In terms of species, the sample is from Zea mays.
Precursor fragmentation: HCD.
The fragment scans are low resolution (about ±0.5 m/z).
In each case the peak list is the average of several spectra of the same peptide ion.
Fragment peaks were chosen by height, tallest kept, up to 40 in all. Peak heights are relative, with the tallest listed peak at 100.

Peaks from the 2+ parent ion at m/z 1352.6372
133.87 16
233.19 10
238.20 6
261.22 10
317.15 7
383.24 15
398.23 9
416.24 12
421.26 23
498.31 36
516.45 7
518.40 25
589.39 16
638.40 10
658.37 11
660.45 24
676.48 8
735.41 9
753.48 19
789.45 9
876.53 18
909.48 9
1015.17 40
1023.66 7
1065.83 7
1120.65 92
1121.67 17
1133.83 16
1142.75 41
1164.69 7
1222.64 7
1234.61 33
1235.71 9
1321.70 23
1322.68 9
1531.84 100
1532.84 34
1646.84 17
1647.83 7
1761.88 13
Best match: FLC[Carbamidomethyl]PGTPGLDDPLSNPFSEAAGGSAAR 0.99
Elemental formula: C117H178N32O40S | Monoisotopic mass: 2703.2599 Da | Cleavages seen: 16 of 26 | Order not shown by the fragments: F1-L2, P4-G5, P7-L9, P12-L13, A21-S24, A25-R27
Fragment matches:
133.87 16 ?
233.19 10 a2
238.20 6 ?
261.22 10 b2
317.15 7 y3
383.24 15 ?
398.23 9 ?
416.24 12 ?
421.26 23 b3
498.31 36 ?
516.45 7 ?
518.40 25 y6 or b4
589.39 16 y7
638.40 10 ?
658.37 11 b6-H2O
660.45 24 y8
676.48 8 b6
735.41 9 ?
753.48 19 ?
789.45 9 y9
876.53 18 y10
909.48 9 ?
1015.17 40 y21^2+
1023.66 7 y11
1065.83 7 y22^2+
1120.65 92 y12
1121.67 17 y12 iso1
1133.83 16 y24-H2O^2+
1142.75 41 y24^2+
1164.69 7 ?
1222.64 7 y25^2+
1234.61 33 y13
1235.71 9 y13 iso1
1321.70 23 y14
1322.68 9 y14 iso1
1531.84 100 y16
1532.84 34 y16 iso1
1646.84 17 y17
1647.83 7 y17 iso1
1761.88 13 y18